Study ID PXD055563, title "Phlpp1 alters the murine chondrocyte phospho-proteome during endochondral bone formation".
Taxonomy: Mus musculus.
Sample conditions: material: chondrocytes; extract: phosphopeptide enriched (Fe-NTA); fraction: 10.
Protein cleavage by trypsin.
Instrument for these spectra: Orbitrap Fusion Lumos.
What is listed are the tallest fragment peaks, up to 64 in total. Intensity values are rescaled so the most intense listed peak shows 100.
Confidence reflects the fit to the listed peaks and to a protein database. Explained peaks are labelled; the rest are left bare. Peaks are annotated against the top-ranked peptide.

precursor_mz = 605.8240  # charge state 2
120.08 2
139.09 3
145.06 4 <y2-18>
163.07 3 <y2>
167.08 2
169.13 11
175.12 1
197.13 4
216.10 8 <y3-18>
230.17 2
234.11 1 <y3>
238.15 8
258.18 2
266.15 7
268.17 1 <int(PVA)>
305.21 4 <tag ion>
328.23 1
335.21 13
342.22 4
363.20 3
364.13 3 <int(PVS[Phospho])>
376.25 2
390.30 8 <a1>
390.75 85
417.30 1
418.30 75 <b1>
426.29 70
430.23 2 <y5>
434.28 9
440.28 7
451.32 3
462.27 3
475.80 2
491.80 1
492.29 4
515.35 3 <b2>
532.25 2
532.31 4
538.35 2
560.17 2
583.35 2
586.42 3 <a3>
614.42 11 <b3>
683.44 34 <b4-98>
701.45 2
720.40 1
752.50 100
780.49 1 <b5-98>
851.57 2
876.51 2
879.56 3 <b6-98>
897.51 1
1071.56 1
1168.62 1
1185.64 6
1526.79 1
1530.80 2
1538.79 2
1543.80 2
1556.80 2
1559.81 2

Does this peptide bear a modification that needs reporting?
Yes, specifically a TMTpro tag on the N-terminus and phosphorylation on S4.

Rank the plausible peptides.
[TMTpro]-LPVS[Phospho]PVAGS
Estimated probability: 99%
Other contenders: none found